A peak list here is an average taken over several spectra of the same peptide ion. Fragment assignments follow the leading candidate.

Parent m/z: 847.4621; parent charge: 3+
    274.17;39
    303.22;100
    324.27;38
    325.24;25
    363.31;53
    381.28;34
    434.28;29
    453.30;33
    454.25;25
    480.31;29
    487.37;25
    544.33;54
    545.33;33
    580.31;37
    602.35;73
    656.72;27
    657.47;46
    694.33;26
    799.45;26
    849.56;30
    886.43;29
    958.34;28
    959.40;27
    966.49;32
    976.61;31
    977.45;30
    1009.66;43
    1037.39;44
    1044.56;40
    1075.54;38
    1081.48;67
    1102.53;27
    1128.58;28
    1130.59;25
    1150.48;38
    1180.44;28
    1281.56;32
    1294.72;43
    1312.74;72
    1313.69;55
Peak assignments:
- 487.37: y4+
- 799.45: y7+ +ALQ
- 886.43: y8+ +S
- 1102.53: y10+ +DT
- 1312.74: y12+ +PL
- 656.72: y12++
- 849.56: y16++
- 324.27: b3+ +Q(pyro)LV
- 381.28: b4+ +G
- 544.33: b5+ +Y
- 363.31: b4-H2O+
- 1313.69: y12+ iso1
Top hit: Q(pyro)LVGYLVSQSGLPLDTSALQAQLR (prob. 0.90)
Modified residues: cyclisation to pyroglutamate on Q1; Formula: C113H186N30O36; Explained intensity: 31%; Backbone bonds with an ion: 9 of 23; Protein match: Enterobactin synthase component F (entF, P11454); Position in protein: 904-927; Residues whose order the peaks leave open: Q1-V3, L6-S8, Q9-L12, P13-L14, D15-T16, A18-Q20, A21-R24

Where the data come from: Organism of origin: Escherichia coli. Fragmentation was done with HCD. Expect fragment mass errors of up to 0.5 m/z.